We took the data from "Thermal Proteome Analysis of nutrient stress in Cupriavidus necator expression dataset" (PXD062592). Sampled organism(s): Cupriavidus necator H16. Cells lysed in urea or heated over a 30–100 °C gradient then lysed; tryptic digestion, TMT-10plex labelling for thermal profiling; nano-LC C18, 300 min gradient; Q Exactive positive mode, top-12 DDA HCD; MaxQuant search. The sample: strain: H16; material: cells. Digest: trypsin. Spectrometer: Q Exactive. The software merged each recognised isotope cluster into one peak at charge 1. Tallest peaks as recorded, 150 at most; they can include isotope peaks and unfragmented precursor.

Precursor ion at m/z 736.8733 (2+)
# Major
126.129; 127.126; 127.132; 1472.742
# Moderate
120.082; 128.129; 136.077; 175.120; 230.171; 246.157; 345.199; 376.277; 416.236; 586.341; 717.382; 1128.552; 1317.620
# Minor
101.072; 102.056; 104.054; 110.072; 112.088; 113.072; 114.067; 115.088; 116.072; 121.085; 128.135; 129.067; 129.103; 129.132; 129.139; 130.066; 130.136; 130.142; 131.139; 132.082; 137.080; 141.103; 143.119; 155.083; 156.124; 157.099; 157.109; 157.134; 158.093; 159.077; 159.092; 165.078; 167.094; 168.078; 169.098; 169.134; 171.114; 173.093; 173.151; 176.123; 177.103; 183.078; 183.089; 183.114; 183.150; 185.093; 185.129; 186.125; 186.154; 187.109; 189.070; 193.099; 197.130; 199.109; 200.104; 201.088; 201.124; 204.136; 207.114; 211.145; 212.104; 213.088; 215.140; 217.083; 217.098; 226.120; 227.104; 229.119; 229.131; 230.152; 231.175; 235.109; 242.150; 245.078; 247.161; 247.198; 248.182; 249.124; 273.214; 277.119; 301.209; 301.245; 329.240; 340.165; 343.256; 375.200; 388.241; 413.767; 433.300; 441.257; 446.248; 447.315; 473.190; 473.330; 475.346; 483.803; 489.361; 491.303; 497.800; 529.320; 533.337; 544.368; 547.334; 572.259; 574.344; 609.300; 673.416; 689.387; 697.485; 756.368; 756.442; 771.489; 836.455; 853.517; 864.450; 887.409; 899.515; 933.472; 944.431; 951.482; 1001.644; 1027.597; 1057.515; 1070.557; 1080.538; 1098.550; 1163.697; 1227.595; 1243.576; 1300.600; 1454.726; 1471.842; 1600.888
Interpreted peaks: 127.126: reporter, 126.129: reporter, 127.132: reporter, 1472.742: precursor, 120.082: imm F, 230.171: tag ion, 175.120: y1, 246.157: y2, 128.129: reporter, 345.199: b1, 1128.552: y10, 717.382: b5, 586.341: b4, 416.236: b2, 129.132: reporter, 128.135: reporter, 158.093: y1-NH3, 529.320: b3, 944.431: y8, 951.482: b7, 864.450: b6, 129.139: reporter, 388.241: a2, 933.472: b7-H2O, 1227.595: b9, 112.088: imm R-NH3, 102.056: imm E, 229.131: y2-NH3, 1057.515: y9, 104.054: imm M, 689.387: a5, 130.136: reporter, 235.109: internal FS, 130.142: reporter, 131.139: reporter, 1098.550: b8, 207.114: internal FS-CO, 277.119: internal FE, 143.119: internal LG-CO, 756.368: y6, 231.175: tag ion 13C, 836.455: a6, 121.085: imm F 13C, 1080.538: b8-H2O, 201.088: internal EA, 173.093: internal EA-CO, 1070.557: a8, 887.409: y7, 185.129: internal AL, 157.109: y1-H2O, 249.124: internal FE-CO, 157.134: internal AL-CO, 217.098: internal FS-H2O, 171.114: internal LG, 189.070: internal GM, 242.150: internal ALG, 609.300: y5, 375.200: y3, 247.161: y2 13C, 176.123: y1 13C, 183.078: internal EA-H2O
Top hit: [+229.1629]-DALGMFSFEAR
Confidence: firm, 99%
Runners-up: none in contention
Formula: C63[13C]4H102N15[15N]O19S
Backbone bonds with an ion: 10 of 10
Precursor neutral mass: 1471.732 Da